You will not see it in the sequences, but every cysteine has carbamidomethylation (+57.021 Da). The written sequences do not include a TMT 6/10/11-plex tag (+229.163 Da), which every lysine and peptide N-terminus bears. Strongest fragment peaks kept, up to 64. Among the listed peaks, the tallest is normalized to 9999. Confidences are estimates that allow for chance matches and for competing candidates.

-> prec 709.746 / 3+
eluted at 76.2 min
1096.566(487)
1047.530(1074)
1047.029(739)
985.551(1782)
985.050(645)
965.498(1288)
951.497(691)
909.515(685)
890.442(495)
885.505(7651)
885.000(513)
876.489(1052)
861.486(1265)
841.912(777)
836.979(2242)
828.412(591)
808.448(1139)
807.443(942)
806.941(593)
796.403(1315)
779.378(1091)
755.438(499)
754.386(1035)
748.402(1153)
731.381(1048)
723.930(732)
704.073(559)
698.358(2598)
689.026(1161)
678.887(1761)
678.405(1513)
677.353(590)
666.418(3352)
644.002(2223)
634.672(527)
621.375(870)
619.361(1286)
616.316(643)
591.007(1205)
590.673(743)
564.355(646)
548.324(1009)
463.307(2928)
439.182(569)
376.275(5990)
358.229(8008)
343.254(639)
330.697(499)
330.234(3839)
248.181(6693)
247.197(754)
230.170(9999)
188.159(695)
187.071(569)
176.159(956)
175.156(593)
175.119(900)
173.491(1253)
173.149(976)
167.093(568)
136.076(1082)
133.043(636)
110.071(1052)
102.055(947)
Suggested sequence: QPPEDLKLEAGDK
Est. probability: 99%
Also possible: n/a
Modified residues: only the fixed ones | Matched intensity: 54% | Cleavages seen: 9 of 12 | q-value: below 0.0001
Peak labels:
1096.566(487) <n/a>
1047.530(1074) <n/a>
1047.029(739) <n/a>
985.551(1782) <n/a>
985.050(645) <n/a>
965.498(1288) <n/a>
951.497(691) <n/a>
909.515(685) <n/a>
890.442(495) <n/a>
885.505(7651) <y12++>
885.000(513) <n/a>
876.489(1052) <b12++>
861.486(1265) <y6>
841.912(777) <n/a>
836.979(2242) <y11++>
828.412(591) <n/a>
808.448(1139) <n/a>
807.443(942) <n/a>
806.941(593) <n/a>
796.403(1315) <b5>
779.378(1091) <b5-NH3>
755.438(499) <n/a>
754.386(1035) <n/a>
748.402(1153) <y5>
731.381(1048) <y5-NH3>
723.930(732) <y9++>
704.073(559) <p-NH3+++>
698.358(2598) <n/a>
689.026(1161) <n/a>
678.887(1761) <n/a>
678.405(1513) <n/a>
677.353(590) <n/a>
666.418(3352) <y8++>
644.002(2223) <n/a>
634.672(527) <n/a>
621.375(870) <n/a>
619.361(1286) <y4>
616.316(643) <n/a>
591.007(1205) <y12+++ iso1>
590.673(743) <y12+++>
564.355(646) <n/a>
548.324(1009) <y3>
463.307(2928) <n/a>
439.182(569) <int. PPED>
376.275(5990) <y1>
358.229(8008) <b1>
343.254(639) <n/a>
330.697(499) <n/a>
330.234(3839) <a1>
248.181(6693) <n/a>
247.197(754) <n/a>
230.170(9999) <cleaved tag>
188.159(695) <n/a>
187.071(569) <n/a>
176.159(956) <n/a>
175.156(593) <n/a>
175.119(900) <n/a>
173.491(1253) <n/a>
173.149(976) <n/a>
167.093(568) <n/a>
136.076(1082) <n/a>
133.043(636) <n/a>
110.071(1052) <n/a>
102.055(947) <Imm-E>

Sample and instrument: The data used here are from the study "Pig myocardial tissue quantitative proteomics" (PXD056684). This one is from Sus scrofa domesticus. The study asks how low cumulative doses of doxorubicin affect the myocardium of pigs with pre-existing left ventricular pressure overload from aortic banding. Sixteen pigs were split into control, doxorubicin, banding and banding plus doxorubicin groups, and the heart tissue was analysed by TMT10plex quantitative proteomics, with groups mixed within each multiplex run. Sample details: strain: Large White; material: myocardial tissue. Cleaved with trypsin. Mass spectrometer Orbitrap Fusion, fragmentation HCD.